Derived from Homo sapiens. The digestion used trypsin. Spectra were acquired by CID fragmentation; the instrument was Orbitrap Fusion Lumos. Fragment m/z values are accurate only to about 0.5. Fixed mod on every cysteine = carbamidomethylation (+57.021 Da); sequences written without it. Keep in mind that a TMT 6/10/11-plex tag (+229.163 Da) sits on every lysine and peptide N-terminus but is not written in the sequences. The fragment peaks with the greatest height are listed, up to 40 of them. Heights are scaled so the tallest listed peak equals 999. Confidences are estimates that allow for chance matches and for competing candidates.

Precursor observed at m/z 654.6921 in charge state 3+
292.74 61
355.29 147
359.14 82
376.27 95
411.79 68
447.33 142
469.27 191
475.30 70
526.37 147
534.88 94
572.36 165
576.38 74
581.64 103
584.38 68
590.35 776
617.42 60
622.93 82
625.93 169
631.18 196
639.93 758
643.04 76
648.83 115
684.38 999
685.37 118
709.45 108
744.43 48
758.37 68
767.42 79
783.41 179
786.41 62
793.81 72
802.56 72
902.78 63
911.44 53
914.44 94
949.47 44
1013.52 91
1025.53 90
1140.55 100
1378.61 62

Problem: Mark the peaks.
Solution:
b5^2	355.29
y3	359.14
b6^2	411.79
y8-H2O^2	447.33
b7^2	469.27
b8^2	526.37
b4	572.36
b9-H2O^2 or b9-NH3^2	581.64
b9^2	590.35
b10-H2O^2 or b10-NH3^2	631.18
b10^2	639.93
p-H2O^3	648.83
y6	684.38
y6 M+1	685.37
b5	709.45
y7	783.41
b13^2	802.56
y8	911.44
y9	1025.53
y10	1140.55

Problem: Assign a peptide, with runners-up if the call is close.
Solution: SIAAHLDNQVPVESPR
Reliability: 99%

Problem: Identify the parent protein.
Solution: Small ribosomal subunit protein mS29 (DAP3, P51398), residues 31 to 46.

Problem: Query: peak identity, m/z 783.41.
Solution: You are looking at y7 at m/z 783.41, which corresponds to the last 7 residues (VPVESPR), charge 1+.

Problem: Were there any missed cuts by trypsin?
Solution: Zero missed sites.